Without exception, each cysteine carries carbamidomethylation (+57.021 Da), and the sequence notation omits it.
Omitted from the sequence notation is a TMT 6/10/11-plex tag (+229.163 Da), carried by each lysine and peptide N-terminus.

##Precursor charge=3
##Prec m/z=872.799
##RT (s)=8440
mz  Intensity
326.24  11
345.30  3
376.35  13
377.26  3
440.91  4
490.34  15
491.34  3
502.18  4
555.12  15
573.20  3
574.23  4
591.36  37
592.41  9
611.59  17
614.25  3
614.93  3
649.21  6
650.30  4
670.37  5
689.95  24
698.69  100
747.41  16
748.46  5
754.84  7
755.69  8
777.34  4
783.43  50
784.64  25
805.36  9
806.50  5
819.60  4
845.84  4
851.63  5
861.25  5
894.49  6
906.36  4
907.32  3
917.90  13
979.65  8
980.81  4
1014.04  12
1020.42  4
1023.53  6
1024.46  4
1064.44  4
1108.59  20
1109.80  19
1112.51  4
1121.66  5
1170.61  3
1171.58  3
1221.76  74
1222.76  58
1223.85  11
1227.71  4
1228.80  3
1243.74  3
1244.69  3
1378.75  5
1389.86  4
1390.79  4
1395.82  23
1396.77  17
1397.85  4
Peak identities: [(376.35, "y1"), (377.26, "y1 isotope"), (490.34, "y2"), (491.34, "y2 isotope"), (555.12, "b7 2+"), (591.36, "y3"), (592.41, "y3 isotope"), (611.59, "b8 2+"), (614.25, "y9 2+"), (670.37, "b3"), (698.69, "y11 2+"), (747.41, "y5"), (748.46, "y5 isotope"), (754.84, "y12 2+"), (783.43, "b4"), (819.60, "y13 2+"), (894.49, "y6"), (917.90, "y15 2+"), (979.65, "b6"), (980.81, "b6 isotope"), (1023.53, "y7"), (1024.46, "y7 isotope"), (1108.59, "b7"), (1170.61, "y8"), (1171.58, "y8 isotope"), (1221.76, "b8"), (1222.76, "b8 isotope"), (1227.71, "y9"), (1228.80, "y9 isotope"), (1389.86, "b10"), (1390.79, "b10 isotope"), (1395.82, "y11"), (1396.77, "y11 isotope")]
Rank 1: YYNIPVEIPAGFEM[Oxidation]GVTNK
P(correct): 0.99
Mods: oxidation on M14 | Calculated monoisotopic mass: 2615.3711 Da | Share of listed intensity explained: 73% | Bond coverage: 13 of 18 | Protein: DNA helicase (PAPYR_5678, A0ABQ8ULA4) | Residues: 922-940 | Protein's organism: Paratrimastix pyriformis | Precursor neutral mass: 2615.375 Da | Stretches of unproven order: Y1-N3, P5-V6, P9-A10, G15-V16

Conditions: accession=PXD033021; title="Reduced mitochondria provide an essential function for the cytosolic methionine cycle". Derived from Paratrimastix pyriformis. Sample conditions: material: cells; tmt channels: differential centrifugation subcellular fractions (LOPIT). Digestion: trypsin. For these measurements the instrument was Orbitrap Fusion and fragmentation was done by CID. The fragment scans are low resolution (about ±0.5 m/z).